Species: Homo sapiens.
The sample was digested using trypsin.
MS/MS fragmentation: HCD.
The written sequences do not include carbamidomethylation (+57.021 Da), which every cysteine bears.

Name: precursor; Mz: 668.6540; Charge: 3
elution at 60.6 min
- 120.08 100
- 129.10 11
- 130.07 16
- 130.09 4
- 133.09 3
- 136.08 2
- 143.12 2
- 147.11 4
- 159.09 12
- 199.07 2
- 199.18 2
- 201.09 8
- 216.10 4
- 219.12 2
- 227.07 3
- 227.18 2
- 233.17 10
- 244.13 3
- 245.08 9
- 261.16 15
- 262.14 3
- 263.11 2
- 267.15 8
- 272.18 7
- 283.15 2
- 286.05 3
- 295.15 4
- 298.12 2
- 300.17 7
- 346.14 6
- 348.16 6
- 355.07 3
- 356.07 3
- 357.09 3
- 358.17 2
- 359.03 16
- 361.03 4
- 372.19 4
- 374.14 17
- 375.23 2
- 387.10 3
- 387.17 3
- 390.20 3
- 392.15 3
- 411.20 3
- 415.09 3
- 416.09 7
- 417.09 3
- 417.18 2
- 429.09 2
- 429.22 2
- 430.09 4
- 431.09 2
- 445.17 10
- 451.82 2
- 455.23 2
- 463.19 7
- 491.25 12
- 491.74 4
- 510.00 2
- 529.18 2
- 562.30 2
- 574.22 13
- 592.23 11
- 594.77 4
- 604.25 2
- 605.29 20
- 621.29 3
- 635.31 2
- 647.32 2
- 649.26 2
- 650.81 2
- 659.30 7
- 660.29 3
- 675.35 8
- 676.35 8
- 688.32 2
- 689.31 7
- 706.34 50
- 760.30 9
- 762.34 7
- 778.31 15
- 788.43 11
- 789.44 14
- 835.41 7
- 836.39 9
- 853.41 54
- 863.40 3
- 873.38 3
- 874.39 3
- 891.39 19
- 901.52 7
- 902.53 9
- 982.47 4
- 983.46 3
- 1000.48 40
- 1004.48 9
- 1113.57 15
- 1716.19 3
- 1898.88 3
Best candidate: EDFAEWLLFFTNTENK
Match probability: 0.99
Modified residues: none
Chemical formula: C94H130N20O29
Calculated monoisotopic mass: 2002.9313 Da
Bonds covered: 14 of 15
From protein: Calcium uptake protein 2, mitochondrial (MICU2, Q8IYU8)
Protein positions: 281-296
Organism: Homo sapiens
Residues whose order the peaks leave open: E1-D2
Matched peaks: [(120.08, "imm(F)"), (129.10, "y1-H2O"), (130.09, "y1-NH3"), (147.11, "y1"), (159.09, "imm(W)"), (199.18, "int(LL-CO)"), (201.09, "int(AE)"), (216.10, "int(TN)"), (219.12, "int(FA)"), (227.07, "b2-H2O"), (227.18, "int(LL)"), (244.13, "y2-NH3"), (245.08, "b2"), (261.16, "y2"), (263.11, "int(DF)"), (267.15, "int(FF-CO)"), (272.18, "int(WL-CO)"), (295.15, "int(FF)"), (300.17, "int(WL)"), (348.16, "int(FAE)"), (372.19, "y3-H2O"), (374.14, "b3-H2O"), (387.17, "int(AEW)"), (390.20, "y3"), (392.15, "b3"), (411.20, "int(EWL-H2O)"), (429.22, "int(EWL)"), (445.17, "b4-H2O"), (463.19, "b4"), (491.25, "y4"), (491.74, "y8-H2O++"), (574.22, "b5-H2O"), (592.23, "b5"), (605.29, "y5"), (689.31, "y6-NH3"), (706.34, "y6"), (760.30, "b6-H2O"), (778.31, "b6"), (835.41, "y7-H2O"), (836.39, "y7-NH3"), (853.41, "y7"), (863.40, "a7"), (873.38, "b7-H2O"), (891.39, "b7"), (982.47, "y8-H2O"), (1000.48, "y8"), (1004.48, "b8"), (1113.57, "y9")]